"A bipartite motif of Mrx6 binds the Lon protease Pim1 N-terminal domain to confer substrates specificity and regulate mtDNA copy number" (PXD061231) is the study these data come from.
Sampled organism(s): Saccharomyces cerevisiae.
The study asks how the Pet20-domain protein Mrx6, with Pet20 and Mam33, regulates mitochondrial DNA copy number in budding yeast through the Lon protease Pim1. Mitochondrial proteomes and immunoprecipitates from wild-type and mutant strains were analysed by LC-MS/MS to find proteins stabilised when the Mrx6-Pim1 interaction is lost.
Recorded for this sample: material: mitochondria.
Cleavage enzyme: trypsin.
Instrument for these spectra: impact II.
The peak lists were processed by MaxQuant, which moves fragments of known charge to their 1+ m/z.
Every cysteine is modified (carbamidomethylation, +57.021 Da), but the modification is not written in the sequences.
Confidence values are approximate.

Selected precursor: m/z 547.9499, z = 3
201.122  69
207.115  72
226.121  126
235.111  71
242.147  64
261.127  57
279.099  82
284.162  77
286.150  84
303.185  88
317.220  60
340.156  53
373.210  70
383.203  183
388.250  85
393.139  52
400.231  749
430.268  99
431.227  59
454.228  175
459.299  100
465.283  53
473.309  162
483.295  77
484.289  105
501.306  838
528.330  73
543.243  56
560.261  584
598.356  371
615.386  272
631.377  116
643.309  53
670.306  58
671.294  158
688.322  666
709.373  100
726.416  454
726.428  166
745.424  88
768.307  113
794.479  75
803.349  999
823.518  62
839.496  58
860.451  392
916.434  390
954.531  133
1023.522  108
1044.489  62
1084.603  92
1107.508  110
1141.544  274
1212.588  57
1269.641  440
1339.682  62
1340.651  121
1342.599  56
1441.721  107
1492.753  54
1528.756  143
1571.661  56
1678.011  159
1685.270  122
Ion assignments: {"803.349": "y6", "501.306": "b5", "400.231": "y3", "688.322": "y5", "560.261": "y4", "726.416": "b7", "916.434": "y7", "598.356": "b6", "1141.544": "y9", "383.203": "y3-NH3", "454.228": "PQLD internal", "473.309": "a5", "671.294": "y5-NH3", "954.531": "b9", "226.121": "PQ internal", "430.268": "b4", "286.150": "y2-NH3", "483.295": "b5-H2O", "373.210": "ISTA internal", "242.147": "b5-H2O++", "1044.489": "y8", "1339.682": "b12", "839.496": "b8", "1212.588": "y10", "543.243": "y4-NH3"}
Top hit: KISTAPQLDQCPQR
Confidence: 0.99
Modified residues: only the fixed ones; Molecular formula: C68H116N22O23S; Calculated monoisotopic mass: 1640.8304 Da; Mass error: -1.6 ppm; Source protein: Small ribosomal subunit protein uS12m (MRPS12, P53732); Residues: 45-58; Protein's organism: Saccharomyces cerevisiae; Precursor neutral mass: 1640.828 Da